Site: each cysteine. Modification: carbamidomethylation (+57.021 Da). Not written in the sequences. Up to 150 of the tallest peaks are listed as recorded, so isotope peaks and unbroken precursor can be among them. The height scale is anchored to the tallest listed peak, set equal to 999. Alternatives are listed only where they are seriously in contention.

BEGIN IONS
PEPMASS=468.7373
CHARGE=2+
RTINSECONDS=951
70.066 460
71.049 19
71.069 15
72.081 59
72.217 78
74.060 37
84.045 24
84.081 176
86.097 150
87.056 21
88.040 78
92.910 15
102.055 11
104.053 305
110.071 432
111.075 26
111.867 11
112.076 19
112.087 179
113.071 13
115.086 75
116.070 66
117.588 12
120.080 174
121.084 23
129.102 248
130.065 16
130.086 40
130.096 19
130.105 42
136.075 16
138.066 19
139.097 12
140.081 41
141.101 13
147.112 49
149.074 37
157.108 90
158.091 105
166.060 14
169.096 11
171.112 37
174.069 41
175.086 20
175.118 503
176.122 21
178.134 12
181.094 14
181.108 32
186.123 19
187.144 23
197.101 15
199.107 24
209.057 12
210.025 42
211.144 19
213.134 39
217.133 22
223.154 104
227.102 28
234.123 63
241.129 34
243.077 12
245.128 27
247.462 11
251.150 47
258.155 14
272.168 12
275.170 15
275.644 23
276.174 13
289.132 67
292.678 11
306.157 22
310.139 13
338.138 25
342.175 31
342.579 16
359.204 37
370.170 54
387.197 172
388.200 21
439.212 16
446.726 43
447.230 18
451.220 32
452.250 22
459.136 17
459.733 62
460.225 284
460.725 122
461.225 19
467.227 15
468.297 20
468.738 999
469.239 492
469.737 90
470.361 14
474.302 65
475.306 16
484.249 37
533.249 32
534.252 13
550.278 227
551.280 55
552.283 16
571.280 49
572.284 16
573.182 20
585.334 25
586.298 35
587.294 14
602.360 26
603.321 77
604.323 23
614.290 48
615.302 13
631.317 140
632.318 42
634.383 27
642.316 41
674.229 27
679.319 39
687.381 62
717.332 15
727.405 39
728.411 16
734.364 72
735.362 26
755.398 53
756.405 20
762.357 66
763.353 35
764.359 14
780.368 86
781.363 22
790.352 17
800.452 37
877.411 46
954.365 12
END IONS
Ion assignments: 70.07 (immonium P), 71.07 (immonium P M+1), 74.06 (immonium T), 84.05 (immonium E-H2O), 102.06 (immonium E), 104.05 (immonium M), 112.09 (immonium R-NH3), 120.08 (immonium F), 121.08 (immonium F M+1), 157.11 (y1-H2O), 158.09 (y1-NH3), 175.12 (y1), 176.12 (y1 M+1), 199.11 (internal EP-CO), 217.13 (internal PF-CO), 227.10 (internal EP), 241.13 (b2-NH3), 245.13 (internal PF), 258.16 (b2), 275.64 (y4^2), 289.13 (y2-NH3), 306.16 (y2), 359.20 (a3), 370.17 (b3-NH3), 387.20 (b3), 388.20 (b3 M+1), 459.73 (p-H2O^2), 460.23 (p-NH3^2), 460.73 (p-NH3^2 M+1), 461.23 (p-NH3^2 M+2), 468.74 (p^2), 469.24 (p^2 M+1), 469.74 (p^2 M+2), 484.25 (b4), 533.25 (y4-NH3), 534.25 (y4-NH3 M+1), 550.28 (y4), 551.28 (y4 M+1), 552.28 (y4 M+2), 603.32 (a5), 604.32 (a5 M+1), 614.29 (b5-NH3), 631.32 (b5), 632.32 (b5 M+1), 679.32 (y5), 734.36 (a6), 735.36 (a6 M+1), 762.36 (b6), 763.35 (b6 M+1), 764.36 (b6 M+2), 780.37 (y6)
Match: RTEPFMR - 99%
Chemical formula: C40H65N13O11S
Precursor error: -5.0 ppm
Intensity explained: 62%
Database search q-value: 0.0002
Observed mass: 935.460 Da
Stretches of unproven order: none

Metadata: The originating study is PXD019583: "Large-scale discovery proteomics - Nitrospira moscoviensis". The specimen is from Nitrospira moscoviensis. The sample: run type: fraction series; strain: M-1; genome: NZ_CP011801.1; material: cells; medium: NOB mineral salts medium with nitrite; setting: membrane bioreactor, steady state; extract: soluble protein fraction, high pH reversed-phase fractionated; fraction: high pH fraction 3. The digest was prepared with trypsin. Instrument = Q Exactive.